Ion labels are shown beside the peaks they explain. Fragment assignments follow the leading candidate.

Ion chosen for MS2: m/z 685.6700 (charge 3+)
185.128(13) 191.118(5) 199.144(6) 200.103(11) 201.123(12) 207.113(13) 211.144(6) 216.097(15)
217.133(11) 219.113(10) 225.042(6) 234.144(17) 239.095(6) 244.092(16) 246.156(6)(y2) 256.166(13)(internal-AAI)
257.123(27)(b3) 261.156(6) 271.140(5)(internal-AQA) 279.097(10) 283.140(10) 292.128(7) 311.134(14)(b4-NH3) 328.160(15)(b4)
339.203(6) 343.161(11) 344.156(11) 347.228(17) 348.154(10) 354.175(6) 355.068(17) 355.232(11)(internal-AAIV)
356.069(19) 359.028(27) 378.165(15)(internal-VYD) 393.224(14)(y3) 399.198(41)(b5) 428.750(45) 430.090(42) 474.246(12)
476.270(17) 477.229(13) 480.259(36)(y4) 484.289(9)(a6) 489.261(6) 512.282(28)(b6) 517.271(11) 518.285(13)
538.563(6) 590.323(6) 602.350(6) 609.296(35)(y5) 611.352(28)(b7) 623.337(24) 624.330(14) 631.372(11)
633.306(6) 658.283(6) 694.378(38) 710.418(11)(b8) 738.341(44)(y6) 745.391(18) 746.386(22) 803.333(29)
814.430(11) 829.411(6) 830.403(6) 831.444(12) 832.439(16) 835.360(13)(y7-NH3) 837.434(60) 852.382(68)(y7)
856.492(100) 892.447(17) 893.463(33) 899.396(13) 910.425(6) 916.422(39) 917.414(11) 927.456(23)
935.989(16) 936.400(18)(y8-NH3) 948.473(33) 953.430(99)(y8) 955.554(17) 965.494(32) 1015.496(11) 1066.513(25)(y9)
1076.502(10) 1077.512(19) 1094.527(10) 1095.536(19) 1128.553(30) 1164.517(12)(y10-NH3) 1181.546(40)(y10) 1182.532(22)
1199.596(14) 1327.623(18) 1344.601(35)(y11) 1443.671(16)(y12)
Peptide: GAQAAIVVYDITNEESFAR picked at isotope +1, probability 0.90
Modified residues: none
Molecular formula: C90H140N24O31
Calculated mass: 2053.0116 Da
Backbone bonds with an ion: 15 of 18
Measured neutral mass: 2053.988 Da (M+1 peak)
Order taken from the database: G1-Q3, A18-R19

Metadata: The biological source of the sample is Homo sapiens. Sample conditions: material: exosomes (extracellular vesicles) from AML blasts; clinical group: acute myeloid leukemia; method: LC-MS/MS, Q Exactive. Digestion was done with trypsin. The technique used to fragment the peptides was HCD.